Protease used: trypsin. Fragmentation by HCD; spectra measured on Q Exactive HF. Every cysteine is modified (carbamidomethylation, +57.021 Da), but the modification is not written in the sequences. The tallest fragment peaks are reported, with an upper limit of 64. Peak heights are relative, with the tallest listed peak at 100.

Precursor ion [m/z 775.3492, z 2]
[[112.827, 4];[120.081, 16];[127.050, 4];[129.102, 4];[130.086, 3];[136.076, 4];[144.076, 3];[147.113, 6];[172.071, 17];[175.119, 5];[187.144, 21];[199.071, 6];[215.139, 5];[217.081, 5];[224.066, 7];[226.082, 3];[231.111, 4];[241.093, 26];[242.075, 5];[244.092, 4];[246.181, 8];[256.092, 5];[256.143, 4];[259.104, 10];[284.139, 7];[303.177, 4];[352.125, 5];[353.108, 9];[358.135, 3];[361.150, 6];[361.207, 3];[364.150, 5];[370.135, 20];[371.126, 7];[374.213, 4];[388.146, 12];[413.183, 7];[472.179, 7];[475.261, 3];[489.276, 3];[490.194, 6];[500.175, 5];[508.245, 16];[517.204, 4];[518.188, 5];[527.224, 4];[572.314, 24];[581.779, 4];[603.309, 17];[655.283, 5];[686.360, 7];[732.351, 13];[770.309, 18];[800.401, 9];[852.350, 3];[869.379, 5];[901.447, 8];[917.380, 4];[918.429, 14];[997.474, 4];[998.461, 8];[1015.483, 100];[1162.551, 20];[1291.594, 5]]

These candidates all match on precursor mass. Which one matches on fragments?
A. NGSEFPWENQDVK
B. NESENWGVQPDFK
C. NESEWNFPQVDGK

Answer: A, NGSEFPWENQDVK.

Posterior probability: 99%
Assigned peaks: 120.081 -> imm(F), 129.102 -> y1-18, 130.086 -> y1-17, 144.076 -> a2, 147.113 -> y1, 172.071 -> b2, 199.071 -> int SE-18, 217.081 -> int SE, 226.082 -> int EN-18, 231.111 -> a3, 241.093 -> b3-18, 242.075 -> b3-17, 244.092 -> int EN, 246.181 -> y2, 256.143 -> int PW-28, 259.104 -> b3, 284.139 -> int PW, 358.135 -> int NQD, 361.207 -> y3, 364.150 -> int SEF, 370.135 -> b4-18, 388.146 -> b4, 413.183 -> int PWE, 508.245 -> y8^2, 517.204 -> b5-18, 518.188 -> b5-17, 527.224 -> int PWEN, 581.779 -> y9^2, 603.309 -> y5, 655.283 -> int PWENQ, 732.351 -> y6, 770.309 -> int PWENQD, 918.429 -> y7, 997.474 -> y8-18, 998.461 -> y8-17, 1015.483 -> y8, 1162.551 -> y9, 1291.594 -> y10
Likely co-fragmented peptide: TIENEYALFNNNTNNPTAQR [z=3] - 175.119 -> y1, 215.139 -> b2, 303.177 -> y2, 374.213 -> y3, 475.261 -> y4, 572.314 -> y5, 686.360 -> y6, 800.401 -> y7, 901.447 -> y8